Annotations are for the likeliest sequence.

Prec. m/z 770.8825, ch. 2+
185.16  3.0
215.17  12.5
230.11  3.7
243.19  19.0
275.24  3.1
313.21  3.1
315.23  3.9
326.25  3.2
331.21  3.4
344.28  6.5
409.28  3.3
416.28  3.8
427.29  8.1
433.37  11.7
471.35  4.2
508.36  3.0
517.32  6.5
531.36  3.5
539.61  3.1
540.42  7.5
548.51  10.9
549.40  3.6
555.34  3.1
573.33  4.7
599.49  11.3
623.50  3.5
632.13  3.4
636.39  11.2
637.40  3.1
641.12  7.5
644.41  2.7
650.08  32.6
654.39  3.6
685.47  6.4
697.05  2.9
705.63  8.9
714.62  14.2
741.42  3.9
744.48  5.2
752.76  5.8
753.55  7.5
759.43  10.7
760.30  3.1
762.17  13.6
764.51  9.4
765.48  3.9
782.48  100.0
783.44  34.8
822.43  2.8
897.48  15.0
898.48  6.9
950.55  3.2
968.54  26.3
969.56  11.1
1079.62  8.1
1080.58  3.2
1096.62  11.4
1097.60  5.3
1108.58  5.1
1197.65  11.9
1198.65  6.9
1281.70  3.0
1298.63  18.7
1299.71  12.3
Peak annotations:
275.24: y2 +KK
433.37: y4 +GT
548.51: y5 +D
685.47: y6 +H
782.48: y7 +P
897.48: y8 +D
968.54: y9 +A
1096.62: y10 +Q
1197.65: y11 +T
599.49: y11 2+
1298.63: y12 +T
650.08: y12 2+
714.62: y13 2+ +E
243.19: b2 +IE
344.28: b3 +T
573.33: b5 +TQ
644.41: b6 +A
759.43: b7 +D
1108.58: b10 +PHD
416.28: y4-NH3
531.36: y5-NH3
764.51: y7-H2O
950.55: y9-H2O
1079.62: y10-NH3
1281.70: y12-NH3
705.63: y13-H2O 2+
326.25: b3-H2O
427.29: b4-H2O
555.34: b5-H2O
741.42: b7-H2O
215.17: a2
762.17: p-H2O 2+
549.40: y5 isotope
760.30: b7 isotope
783.44: y7 isotope
898.48: y8 isotope
969.56: y9 isotope
1097.60: y10 isotope
1198.65: y11 isotope
1299.71: y12 isotope
Top candidate: IETTQADPHDGTKK
Probability correct: 99%
Mods: none | Elemental formula: C64H105N19O25 | Intensity explained: 82% | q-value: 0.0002 | Order taken from the database: G11-T12

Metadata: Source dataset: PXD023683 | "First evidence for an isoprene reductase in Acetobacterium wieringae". Protease used: trypsin. Acquisition details: instrument Orbitrap Fusion Lumos, fragmentation HCD. Expect fragment mass errors of up to 0.5 m/z.